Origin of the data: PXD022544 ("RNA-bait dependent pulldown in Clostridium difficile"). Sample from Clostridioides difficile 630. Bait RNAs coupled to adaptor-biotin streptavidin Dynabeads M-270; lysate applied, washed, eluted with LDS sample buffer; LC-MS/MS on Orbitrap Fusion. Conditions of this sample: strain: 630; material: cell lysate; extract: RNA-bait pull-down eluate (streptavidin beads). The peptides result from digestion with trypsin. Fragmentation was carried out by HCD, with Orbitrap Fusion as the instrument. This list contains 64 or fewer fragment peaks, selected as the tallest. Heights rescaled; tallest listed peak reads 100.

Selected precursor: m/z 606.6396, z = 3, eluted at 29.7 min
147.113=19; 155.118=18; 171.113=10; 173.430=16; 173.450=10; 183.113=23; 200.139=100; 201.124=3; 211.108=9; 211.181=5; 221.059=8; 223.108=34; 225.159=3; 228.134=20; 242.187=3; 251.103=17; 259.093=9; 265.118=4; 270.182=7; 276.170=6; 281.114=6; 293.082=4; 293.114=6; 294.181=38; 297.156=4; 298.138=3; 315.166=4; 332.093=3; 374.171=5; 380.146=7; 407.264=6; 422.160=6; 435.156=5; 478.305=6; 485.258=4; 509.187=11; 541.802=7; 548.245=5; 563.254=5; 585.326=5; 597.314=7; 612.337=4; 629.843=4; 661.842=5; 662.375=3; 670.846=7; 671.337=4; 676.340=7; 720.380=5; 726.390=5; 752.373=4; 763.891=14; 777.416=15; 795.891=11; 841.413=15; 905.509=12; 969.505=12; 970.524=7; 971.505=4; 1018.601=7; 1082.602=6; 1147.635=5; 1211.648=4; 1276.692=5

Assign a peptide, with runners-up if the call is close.
NLSYEELKDM[Oxidation]TAIFK (confident, 99%)

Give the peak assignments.
147.113	y1
183.113	LS-18 internal
200.139	a2
201.124	LS internal
211.108	b2-17
223.108	SY-28 internal
228.134	b2
242.187	LK internal
251.103	SY internal
259.093	EE internal
265.118	YE-28 internal
276.170	y2-18
293.114	YE internal
294.181	y2
297.156	b3-18
298.138	b3-17
315.166	b3
380.146	SYE internal
407.264	y3
435.156	DM[Oxidation]TA internal
478.305	y4
485.258	y8^2+
509.187	SYEE internal
541.802	y9^2+
597.314	y10-18^2+
661.842	y11-18^2+
670.846	y11^2+
720.380	y12-64^2+
726.390	y6
752.373	y12^2+
763.891	y13-64^2+
777.416	y7-64
795.891	y13^2+
841.413	y7
905.509	y8-64
969.505	y8
1018.601	y9-64
1082.602	y9
1147.635	y10-64
1211.648	y10

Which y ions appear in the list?
y1, y2, y3, y4, y6, y7, y8, y9, y10, y11, y12 and y13.

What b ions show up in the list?
b2 and b3.

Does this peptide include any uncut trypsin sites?
1, located after K8.

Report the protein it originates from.
Protein translocase subunit SecA 2 (secA2, Q183M9), residues 35 to 49.